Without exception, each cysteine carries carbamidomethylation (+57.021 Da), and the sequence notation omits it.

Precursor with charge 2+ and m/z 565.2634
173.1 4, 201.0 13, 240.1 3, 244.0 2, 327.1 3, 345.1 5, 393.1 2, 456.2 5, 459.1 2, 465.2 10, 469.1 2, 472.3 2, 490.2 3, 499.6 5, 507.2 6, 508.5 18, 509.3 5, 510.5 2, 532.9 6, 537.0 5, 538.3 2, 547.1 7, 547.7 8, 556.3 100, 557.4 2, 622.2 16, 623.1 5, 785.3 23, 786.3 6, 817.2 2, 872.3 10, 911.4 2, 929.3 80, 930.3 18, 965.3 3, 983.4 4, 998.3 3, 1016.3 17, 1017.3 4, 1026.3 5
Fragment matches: 507.2 [y4], 622.2 [y5], 785.3 [y6], 393.1 [y6++], 872.3 [y7], 929.3 [y8], 465.2 [y8++], 1016.3 [y9], 508.5 [y9++], 201.0 [b2], 345.1 [b4], 983.4 [b9], 911.4 [y8-H2O], 998.3 [y9-H2O], 499.6 [y9-H2O++], 240.1 [b3-H2O], 327.1 [b4-H2O], 965.3 [b9-H2O], 173.1 [a2], 556.3 [p-H2O++], 786.3 [y6 isotope], 930.3 [y8 isotope], 1017.3 [y9 isotope]
Putative peptide: LSGSYDCTVK
Probability: 99%
Modifications: only the fixed ones
Calculated mass: 1128.5121 Da
Error: +0.1 ppm
Share of listed intensity explained: 85%
Cleavages seen: 7 of 9
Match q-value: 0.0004
Measured neutral mass: 1128.512 Da
Termini: one end was not made by the enzyme
Residues the ladder does not order: C7-V9

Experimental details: The sample: run type: standard; material: synthetic tryptic peptide pool. The measurements used Orbitrap Fusion ETD as the mass spectrometer and CID for fragmentation. Fragment m/z values are accurate only to about 0.5. No biological sample was used; the peptides were synthesised.